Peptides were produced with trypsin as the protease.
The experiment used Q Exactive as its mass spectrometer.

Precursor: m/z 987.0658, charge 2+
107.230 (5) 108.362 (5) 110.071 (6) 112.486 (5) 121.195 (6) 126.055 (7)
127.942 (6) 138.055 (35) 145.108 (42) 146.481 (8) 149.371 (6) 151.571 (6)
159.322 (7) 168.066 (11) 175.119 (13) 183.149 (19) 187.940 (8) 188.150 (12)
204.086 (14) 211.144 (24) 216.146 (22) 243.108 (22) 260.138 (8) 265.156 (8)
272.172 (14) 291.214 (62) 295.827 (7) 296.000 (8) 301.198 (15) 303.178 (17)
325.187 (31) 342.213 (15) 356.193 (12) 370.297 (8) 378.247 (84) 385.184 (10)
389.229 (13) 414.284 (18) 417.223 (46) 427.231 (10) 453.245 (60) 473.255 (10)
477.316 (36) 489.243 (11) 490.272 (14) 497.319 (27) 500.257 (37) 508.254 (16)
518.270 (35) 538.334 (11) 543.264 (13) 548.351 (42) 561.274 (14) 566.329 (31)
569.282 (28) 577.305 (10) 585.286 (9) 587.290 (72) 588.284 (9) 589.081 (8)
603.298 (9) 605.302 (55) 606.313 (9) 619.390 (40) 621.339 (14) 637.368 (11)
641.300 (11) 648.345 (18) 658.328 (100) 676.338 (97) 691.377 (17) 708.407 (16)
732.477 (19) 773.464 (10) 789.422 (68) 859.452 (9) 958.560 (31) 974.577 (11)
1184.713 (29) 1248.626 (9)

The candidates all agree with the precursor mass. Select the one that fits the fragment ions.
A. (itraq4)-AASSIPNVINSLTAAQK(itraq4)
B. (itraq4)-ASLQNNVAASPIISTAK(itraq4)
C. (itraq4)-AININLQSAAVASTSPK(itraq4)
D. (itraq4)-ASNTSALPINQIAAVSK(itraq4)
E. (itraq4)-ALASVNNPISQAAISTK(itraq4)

Answer: D
b and y ions matched to peaks: 2 for A, 3 for B, 2 for C, 15 for D and 3 for E.

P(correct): 99%
Fragment ions: 291.214: y1 +K(itraq4); 378.247: y2 +S; 477.316: y3 +V; 548.351: y4 +A; 619.390: y5 +A; 732.477: y6 +I; 974.577: y8 +NQ; 1184.713: y10 +PI; 216.146: b1 +(itraq4)-A; 303.178: b2 +S; 417.223: b3 +N; 518.270: b4 +T; 605.302: b5 +S; 676.338: b6 +A; 789.422: b7 +L; 500.257: b4-H2O; 587.290: b5-H2O; 658.328: b6-H2O; 188.150: a1; 389.229: a3; 490.272: a4; 577.305: a5; 648.345: a6; 183.149: int. LP-CO; 211.144: int. LP; 243.108: int. NQ; 325.187: int. PIN; 356.193: int. INQ; 427.231: int. NQIA; 453.245: int. PINQ; 566.329: int. PINQI; 637.368: int. PINQIA; 145.108: whole tag